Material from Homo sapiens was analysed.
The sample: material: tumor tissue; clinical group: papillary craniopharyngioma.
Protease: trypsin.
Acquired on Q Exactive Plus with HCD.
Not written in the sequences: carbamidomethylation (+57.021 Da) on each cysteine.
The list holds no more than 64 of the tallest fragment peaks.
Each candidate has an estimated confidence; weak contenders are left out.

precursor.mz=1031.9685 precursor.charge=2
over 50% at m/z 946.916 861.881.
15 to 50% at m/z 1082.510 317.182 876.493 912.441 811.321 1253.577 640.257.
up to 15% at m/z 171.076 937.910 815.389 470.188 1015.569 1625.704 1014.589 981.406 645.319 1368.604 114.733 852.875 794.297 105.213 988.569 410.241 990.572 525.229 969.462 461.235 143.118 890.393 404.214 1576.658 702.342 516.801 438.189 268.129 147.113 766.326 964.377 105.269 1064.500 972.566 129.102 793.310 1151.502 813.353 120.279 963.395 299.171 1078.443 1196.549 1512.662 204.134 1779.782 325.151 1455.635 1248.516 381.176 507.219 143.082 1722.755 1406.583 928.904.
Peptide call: AEFIM[Oxidation]SATPTMGNTDFWK (confidence 45%)
What each peak is: {"y1": 147.113, "y12": 1368.604, "y13": 1455.635, "b4": 461.235, "b11": 1196.549, "b12": 1253.577, "y1-H2O": 129.102, "y8-NH3": 981.406, "b7-CH4SO": 702.342}